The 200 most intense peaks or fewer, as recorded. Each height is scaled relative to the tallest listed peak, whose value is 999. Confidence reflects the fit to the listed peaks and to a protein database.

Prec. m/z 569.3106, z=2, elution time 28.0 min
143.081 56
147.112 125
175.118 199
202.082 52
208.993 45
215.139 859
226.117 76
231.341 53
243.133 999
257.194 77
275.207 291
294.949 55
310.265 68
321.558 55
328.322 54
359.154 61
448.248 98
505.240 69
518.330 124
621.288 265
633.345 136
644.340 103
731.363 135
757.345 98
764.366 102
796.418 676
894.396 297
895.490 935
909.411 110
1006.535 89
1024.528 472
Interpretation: IEVYDKDKK
Confidence: 99%
Formula: C51H84N12O17 | Theoretical neutral mass: 1136.6077 Da | Precursor mass error: -1.0 ppm | Bonds covered: 6 of 8 | Order not fixed by the main ion series: Y4-D5, K6-D7
Identified fragments: 147.112 [y1 +K] | 275.207 [y2 +K] | 518.330 [y4 +KD] | 796.418 [y6 +YD] | 895.490 [y7 +V] | 448.248 [y7++] | 1024.528 [y8 +E] | 243.133 [b2 +IE] | 731.363 [b6-NH3] | 215.139 [a2] | 359.154 [int DKD]

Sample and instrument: Organism of origin: Arabidopsis thaliana. Proteolytic enzyme: trypsin.